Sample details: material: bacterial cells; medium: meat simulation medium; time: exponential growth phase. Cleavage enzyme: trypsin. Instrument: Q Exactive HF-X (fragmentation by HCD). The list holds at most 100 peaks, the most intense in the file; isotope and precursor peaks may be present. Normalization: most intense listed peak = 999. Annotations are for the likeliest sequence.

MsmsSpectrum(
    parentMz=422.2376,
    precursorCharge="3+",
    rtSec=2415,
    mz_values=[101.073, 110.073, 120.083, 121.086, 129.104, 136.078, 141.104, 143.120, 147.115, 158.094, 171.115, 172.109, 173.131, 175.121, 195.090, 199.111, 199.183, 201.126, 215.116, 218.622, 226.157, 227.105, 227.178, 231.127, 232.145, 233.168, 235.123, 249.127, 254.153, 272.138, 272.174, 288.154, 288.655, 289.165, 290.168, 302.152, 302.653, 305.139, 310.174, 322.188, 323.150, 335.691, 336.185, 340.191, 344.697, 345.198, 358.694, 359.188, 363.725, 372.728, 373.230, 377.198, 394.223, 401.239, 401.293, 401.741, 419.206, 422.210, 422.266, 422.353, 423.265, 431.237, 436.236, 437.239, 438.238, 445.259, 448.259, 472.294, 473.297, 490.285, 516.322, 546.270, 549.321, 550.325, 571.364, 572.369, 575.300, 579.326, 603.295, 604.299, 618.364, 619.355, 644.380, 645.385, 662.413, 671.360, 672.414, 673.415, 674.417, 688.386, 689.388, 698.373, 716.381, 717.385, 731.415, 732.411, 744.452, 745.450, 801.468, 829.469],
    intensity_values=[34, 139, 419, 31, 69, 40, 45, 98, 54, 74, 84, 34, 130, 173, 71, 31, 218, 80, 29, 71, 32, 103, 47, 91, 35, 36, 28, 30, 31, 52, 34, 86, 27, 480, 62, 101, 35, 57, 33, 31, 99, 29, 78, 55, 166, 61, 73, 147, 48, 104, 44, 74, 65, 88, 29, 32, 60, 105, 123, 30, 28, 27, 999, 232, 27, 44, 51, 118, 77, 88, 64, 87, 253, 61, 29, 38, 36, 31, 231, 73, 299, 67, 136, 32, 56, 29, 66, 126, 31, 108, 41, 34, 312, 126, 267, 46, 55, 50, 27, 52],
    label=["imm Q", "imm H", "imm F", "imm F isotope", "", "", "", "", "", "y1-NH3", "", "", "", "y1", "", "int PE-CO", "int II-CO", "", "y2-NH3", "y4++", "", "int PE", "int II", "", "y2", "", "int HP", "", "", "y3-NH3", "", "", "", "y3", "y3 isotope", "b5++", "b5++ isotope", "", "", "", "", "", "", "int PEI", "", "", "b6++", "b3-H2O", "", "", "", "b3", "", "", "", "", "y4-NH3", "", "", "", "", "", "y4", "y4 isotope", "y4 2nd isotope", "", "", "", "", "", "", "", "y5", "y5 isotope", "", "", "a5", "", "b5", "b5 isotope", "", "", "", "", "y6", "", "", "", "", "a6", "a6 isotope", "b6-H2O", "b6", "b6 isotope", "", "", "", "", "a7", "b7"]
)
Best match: (-17.03)-QKHPEIIFGGR (confidence 0.99)
Modifications: cyclisation to pyroglutamate on the N-terminus
Formula: C58H89N17O15
Theoretical neutral mass: 1263.6724 Da
Error: +14.7 ppm
Explained intensity: 56%
Stretches of unproven order: Q1-H3, P4-E5